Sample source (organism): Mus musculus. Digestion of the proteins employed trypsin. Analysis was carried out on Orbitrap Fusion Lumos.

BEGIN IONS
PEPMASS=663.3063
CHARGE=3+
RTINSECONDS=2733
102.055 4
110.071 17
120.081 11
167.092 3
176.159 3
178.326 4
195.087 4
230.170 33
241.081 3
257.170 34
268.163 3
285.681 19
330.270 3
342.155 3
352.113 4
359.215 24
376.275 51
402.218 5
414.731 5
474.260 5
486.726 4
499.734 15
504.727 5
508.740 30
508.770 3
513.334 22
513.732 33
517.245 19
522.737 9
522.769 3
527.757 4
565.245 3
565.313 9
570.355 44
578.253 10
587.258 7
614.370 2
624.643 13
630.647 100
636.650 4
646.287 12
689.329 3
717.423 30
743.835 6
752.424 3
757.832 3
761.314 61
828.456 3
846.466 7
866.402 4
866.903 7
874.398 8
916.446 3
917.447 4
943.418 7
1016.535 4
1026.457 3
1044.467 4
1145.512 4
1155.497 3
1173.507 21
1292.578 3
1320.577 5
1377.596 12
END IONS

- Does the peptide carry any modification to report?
  Yes, record a TMT 6/10/11-plex tag on the N-terminus, phosphorylation on S7 and a TMT 6/10/11-plex tag on K13.

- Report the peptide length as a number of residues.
  Residue count: 13.

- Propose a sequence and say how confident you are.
  - (+229.16)-GDDEDIS(+79.97)TEFGHK(+229.16) (98%)

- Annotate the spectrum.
  376.28 = y1+, 513.33 = y2+, 257.17 = y2++, 570.36 = y3+, 285.68 = y3++, 717.42 = y4+, 359.22 = y4++, 846.47 = y5+, 474.26 = y6++, 402.22 = b2+, 517.25 = b3+, 646.29 = b4+, 761.31 = b5+, 874.40 = b6+, 828.46 = y5-H2O+, 414.73 = y5-H2O++, 1016.54 = y7-H3PO4+, 508.77 = y7-H3PO4++, 565.31 = y8-H3PO4++, 943.42 = b7-H3PO4+, 1044.47 = b8-H3PO4+, 1173.51 = b9-H3PO4+, 1320.58 = b10-H3PO4+, 1377.60 = b11-H3PO4+, 757.83 = b12-H3PO4++, 630.65 = precursor-H3PO4+++, 167.09 = internal GH-CO, 195.09 = internal GH, 342.16 = internal FGH, 102.06 = immonium E, 110.07 = immonium H, 120.08 = immonium F, 230.17 = intact tag